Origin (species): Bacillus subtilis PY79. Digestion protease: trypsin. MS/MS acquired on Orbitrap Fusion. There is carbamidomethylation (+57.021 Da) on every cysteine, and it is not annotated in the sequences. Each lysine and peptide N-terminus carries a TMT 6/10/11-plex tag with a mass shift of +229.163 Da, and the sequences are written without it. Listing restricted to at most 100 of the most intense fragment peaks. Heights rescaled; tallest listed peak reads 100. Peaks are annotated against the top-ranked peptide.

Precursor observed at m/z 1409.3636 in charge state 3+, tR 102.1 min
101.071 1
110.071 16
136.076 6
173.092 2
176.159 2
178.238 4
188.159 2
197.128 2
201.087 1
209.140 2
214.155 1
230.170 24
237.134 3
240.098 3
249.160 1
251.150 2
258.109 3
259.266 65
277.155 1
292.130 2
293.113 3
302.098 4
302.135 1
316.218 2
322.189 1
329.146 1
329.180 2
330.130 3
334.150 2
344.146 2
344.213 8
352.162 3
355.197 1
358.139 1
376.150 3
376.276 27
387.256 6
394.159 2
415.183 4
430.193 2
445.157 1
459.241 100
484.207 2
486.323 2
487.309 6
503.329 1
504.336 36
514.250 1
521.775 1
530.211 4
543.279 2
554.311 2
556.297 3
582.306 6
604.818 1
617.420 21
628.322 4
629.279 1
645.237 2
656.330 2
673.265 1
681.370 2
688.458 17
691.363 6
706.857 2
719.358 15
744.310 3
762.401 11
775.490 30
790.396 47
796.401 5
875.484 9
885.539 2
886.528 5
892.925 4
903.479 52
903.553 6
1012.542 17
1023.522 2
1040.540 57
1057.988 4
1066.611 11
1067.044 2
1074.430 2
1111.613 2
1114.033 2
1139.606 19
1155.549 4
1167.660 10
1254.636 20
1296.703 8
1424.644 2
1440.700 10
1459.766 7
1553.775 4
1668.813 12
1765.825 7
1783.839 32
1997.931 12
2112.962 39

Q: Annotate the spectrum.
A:
- Imm-Q, 101.071
- Imm-H, 110.071
- Imm-Y, 136.076
- internal TA, 173.092
- internal AE, 201.087
- internal HV-CO, 209.140
- cleaved tag, 230.170
- internal HV, 237.134
- internal EQ-H2O, 240.098
- internal LY-CO, 249.160
- internal LH, 251.150
- internal EQ, 258.109
- internal LY, 277.155
- internal YQ, 292.130
- internal YE, 293.113
- internal TAE, 302.135
- a(1), 316.218
- internal ALH, 322.189
- internal AEQ, 329.146
- internal DDV, 330.130
- internal IDD, 344.146
- b(1), 344.213
- internal DPY, 376.150
- y(1), 376.276
- internal YET, 394.159
- internal GEID, 415.183
- internal TAEQ, 430.193
- internal DDVD, 445.157
- b(2), 459.241
- y(2)-H2O, 486.323
- y(2)-NH3, 487.309
- y(2), 504.336
- b(3), 556.297
- internal PYALH, 582.306
- y(3), 617.420
- internal PYALHV, 681.370
- y(4), 688.458
- a(4), 691.363
- b(4), 719.358
- a(5), 762.401
- y(5), 775.490
- b(5), 790.396
- a(6), 875.484
- y(6)-H2O, 885.539
- y(6)-NH3, 886.528
- b(6), 903.479
- y(6), 903.553
- a(7), 1012.542
- b(7)-NH3, 1023.522
- b(7), 1040.540
- y(7), 1066.611
- a(8), 1111.613
- b(8), 1139.606
- y(8), 1167.660
- y(9), 1296.703
- y(10), 1459.766
- b(14)-NH3, 1765.825

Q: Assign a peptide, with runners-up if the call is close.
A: NDPYALHVNGEIDDVDDITAEQLYETYQSAIQK
Confidence: 0.99
Close rivals: -

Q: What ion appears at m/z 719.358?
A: That peak, m/z 719.358, is b(4): the first 4 residues (NDPY), charge 1+.

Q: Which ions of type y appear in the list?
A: y1, y2, y3, y4, y5, y6, y7, y8, y9 and y10.